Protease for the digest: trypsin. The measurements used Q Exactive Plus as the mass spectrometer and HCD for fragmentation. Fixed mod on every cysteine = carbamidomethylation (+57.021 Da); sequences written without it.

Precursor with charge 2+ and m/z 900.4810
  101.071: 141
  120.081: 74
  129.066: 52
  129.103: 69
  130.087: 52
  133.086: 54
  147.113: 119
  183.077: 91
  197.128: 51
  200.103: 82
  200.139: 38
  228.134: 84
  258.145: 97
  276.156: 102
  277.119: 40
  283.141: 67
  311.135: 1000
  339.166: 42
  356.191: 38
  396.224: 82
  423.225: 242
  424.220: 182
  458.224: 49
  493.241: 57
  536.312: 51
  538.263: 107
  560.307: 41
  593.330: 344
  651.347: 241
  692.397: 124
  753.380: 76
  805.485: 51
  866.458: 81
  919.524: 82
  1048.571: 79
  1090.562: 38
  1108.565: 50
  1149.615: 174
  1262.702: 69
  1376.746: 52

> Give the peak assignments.
147.11 -> y1, 276.16 -> y2, 423.23 -> y3, 536.31 -> y4, 593.33 -> y5, 692.40 -> y6, 805.49 -> y7, 919.52 -> y8, 1048.57 -> y9, 1149.62 -> y10, 1262.70 -> y11, 1376.75 -> y12, 183.08 -> b2, 311.14 -> b3, 424.22 -> b4, 538.26 -> b5, 651.35 -> b6, 1108.57 -> b10, 129.10 -> y1-H2O, 130.09 -> y1-NH3, 258.15 -> y2-H2O, 1090.56 -> b10-H2O, 283.14 -> a3, 396.22 -> a4, 200.10 -> internal AQ, 200.14 -> internal LN-CO, 228.13 -> internal LN, 277.12 -> internal FE, 356.19 -> internal QLN, 458.22 -> internal NLTE, 101.07 -> imm Q, 120.08 -> imm F

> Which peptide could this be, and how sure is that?
[Gln->pyro-Glu]-QAQLNLTENLVGLFEK
Confidence in the match: 99%

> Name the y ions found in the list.
y1, y2, y3, y4, y5, y6, y7, y8, y9, y10, y11 and y12.

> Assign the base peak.
Identity of m/z 311.135: b3 - the first 3 residues (QAQ), charge 1+.